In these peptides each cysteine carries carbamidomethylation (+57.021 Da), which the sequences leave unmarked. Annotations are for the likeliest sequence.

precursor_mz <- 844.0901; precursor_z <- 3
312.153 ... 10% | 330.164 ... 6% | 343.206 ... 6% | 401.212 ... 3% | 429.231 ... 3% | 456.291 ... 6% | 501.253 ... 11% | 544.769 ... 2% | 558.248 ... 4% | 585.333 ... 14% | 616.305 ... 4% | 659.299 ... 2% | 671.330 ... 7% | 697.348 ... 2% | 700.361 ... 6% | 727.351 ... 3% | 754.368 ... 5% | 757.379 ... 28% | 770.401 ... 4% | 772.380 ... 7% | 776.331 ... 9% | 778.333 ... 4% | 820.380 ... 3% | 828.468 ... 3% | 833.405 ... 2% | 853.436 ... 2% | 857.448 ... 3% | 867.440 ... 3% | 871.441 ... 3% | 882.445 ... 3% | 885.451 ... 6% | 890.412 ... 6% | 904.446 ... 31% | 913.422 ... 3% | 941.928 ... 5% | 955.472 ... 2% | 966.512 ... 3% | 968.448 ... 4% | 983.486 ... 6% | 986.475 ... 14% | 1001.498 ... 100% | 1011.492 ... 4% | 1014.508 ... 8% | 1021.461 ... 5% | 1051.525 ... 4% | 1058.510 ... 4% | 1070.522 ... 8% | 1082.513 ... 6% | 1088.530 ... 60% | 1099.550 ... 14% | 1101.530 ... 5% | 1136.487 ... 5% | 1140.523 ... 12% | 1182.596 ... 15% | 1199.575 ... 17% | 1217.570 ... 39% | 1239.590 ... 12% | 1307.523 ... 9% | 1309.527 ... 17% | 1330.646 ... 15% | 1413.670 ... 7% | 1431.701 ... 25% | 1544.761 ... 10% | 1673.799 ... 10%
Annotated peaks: 343.206 is y3, 456.291 is y4, 585.333 is y5, 700.361 is y6, 757.379 is y7, 904.446 is y8, 1001.498 is y9, 501.253 is y9^2+, 1088.530 is y10, 544.769 is y10^2+, 1217.570 is y11, 1330.646 is y12, 1431.701 is y13, 1051.525 is y20^2+, 330.164 is b3, 429.231 is b4, 986.475 is b10, 1099.550 is b11, 983.486 is y9-18, 1070.522 is y10-18, 312.153 is b3-18, 1182.596 is b12-18, 659.299 is PFGDEL internal
Candidate: DTLVGADGKEITLESPFGDELPAR
P(correct): 99%
Mods: none
Elemental formula: C110H176N28O40
Calculated monoisotopic mass: 2529.2599 Da
Precursor mass error: -4.5 ppm
Bond coverage: 14 of 23
Precursor neutral mass: 2529.248 Da
Order not fixed by the main ion series: D1-L3, G5-E10, P22-R24

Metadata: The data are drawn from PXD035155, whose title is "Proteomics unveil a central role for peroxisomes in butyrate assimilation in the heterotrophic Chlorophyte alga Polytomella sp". The analysed material came from Polytomella sp. SAG 198.80. Conditions of this sample: strain: SAG 198.80; material: cells; medium: HAP medium with acetate (1 gC/L); time: exponential growth phase. Protein cleavage by trypsin. Data acquired on Q Exactive HF.